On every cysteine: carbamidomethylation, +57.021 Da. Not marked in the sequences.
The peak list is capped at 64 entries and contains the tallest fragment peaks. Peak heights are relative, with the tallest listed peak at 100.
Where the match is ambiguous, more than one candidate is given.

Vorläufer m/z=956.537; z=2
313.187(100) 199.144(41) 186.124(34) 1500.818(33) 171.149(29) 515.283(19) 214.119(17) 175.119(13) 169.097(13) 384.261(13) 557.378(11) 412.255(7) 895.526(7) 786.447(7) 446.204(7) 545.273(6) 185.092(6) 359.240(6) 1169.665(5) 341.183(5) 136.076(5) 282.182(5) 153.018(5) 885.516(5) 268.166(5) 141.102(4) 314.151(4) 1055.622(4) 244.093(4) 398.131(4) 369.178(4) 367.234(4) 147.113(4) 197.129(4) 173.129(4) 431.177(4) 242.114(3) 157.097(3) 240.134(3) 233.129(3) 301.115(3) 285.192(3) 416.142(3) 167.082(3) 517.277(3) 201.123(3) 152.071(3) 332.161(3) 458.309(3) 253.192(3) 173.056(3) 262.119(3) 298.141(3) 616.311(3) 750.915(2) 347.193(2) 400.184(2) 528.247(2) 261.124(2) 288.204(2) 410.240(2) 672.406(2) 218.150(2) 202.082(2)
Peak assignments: 157.097 -> internal PS-CO, 167.082 -> internal PS-H2O, 171.149 -> a2, 175.119 -> y1, 185.092 -> internal PS, 186.124 -> internal VN-CO, 197.129 -> internal VP, 199.144 -> b2, 214.119 -> internal VN, 262.119 -> internal FN, 285.192 -> a3, 288.204 -> y2, 313.187 -> b3, 314.151 -> internal PSF-H2O, 332.161 -> internal PSF, 359.240 -> y3, 384.261 -> a4, 400.184 -> internal AVND, 410.240 -> internal VNVP, 412.255 -> b4, 446.204 -> internal PSFN, 458.309 -> y4, 545.273 -> internal PSFNV, 557.378 -> y5, 616.311 -> internal PSFNVA, 672.406 -> y6, 750.915 -> y14++, 786.447 -> y7, 885.516 -> y8, 1055.622 -> y10, 1169.665 -> y11, 1500.818 -> y14
Candidate peptides:
1. VVNVPSFNVAVNDVVAIR: 99%
Modified residues: none
Chemical formula: C86H142N24O25
Intensity explained: 73%
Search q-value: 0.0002
Protein: Small ribosomal subunit protein uS4 (rpsD, A0A191W6K0)
Taxon: Vibrio anguillarum
Precursor neutral mass: 1911.059 Da

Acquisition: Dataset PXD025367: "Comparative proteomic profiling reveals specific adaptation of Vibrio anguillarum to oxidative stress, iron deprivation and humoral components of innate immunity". The sample was prepared from Vibrio anguillarum. The digesting enzyme was trypsin. Instrument and fragmentation method: Q Exactive, HCD.